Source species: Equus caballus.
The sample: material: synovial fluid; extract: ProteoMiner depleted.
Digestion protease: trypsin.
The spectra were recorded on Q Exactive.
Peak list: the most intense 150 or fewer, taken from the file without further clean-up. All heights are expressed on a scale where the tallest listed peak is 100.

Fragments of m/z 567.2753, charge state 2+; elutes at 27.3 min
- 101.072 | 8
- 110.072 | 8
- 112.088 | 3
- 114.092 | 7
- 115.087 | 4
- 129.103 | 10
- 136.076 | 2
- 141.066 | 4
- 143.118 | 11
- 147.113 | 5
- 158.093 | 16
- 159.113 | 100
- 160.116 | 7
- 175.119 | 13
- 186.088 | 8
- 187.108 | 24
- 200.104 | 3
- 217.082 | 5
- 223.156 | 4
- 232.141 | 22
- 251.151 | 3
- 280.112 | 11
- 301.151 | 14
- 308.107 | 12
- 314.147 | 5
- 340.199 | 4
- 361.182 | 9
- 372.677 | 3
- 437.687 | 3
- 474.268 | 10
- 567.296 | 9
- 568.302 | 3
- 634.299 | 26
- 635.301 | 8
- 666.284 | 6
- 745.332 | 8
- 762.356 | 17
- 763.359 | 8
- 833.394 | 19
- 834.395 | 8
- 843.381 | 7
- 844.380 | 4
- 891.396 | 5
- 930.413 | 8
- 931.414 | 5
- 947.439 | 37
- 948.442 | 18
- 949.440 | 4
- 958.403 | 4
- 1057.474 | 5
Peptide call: SVNAQC(+57.02)IEGR - confident, 99%
Mods: carbamidomethylation on C6 | Theoretical neutral mass: 1132.5295 Da | Mass error: +5.8 ppm | Protein match: Thrombospondin-4 (THBS4, F7E0P3) | Protein positions: 433-442 | Organism: Equus caballus | Precursor neutral mass: 1132.536 Da | Specificity: one end was not made by the enzyme | Order taken from the database: S1-V2
Fragment assignments: 101.072 = imm Q, 112.088 = imm R-NH3, 158.093 = y1-NH3+, 159.113 = a2+, 160.116 = a2+ iso1, 175.119 = y1+, 186.088 = int. NA, 187.108 = b2+, 200.104 = int. AQ, 232.141 = y2+, 301.151 = b3+, 314.147 = int. NAQ, 361.182 = y3+, 372.677 = y6-H2O++, 474.268 = y4+, 634.299 = y5+, 635.301 = y5+ iso1, 745.332 = y6-NH3+, 762.356 = y6+, 763.359 = y6+ iso1, 833.394 = y7+, 834.395 = y7+ iso1, 930.413 = y8-NH3+, 931.414 = y8-NH3+ iso1, 947.439 = y8+, 948.442 = y8+ iso1, 949.440 = y8+ iso2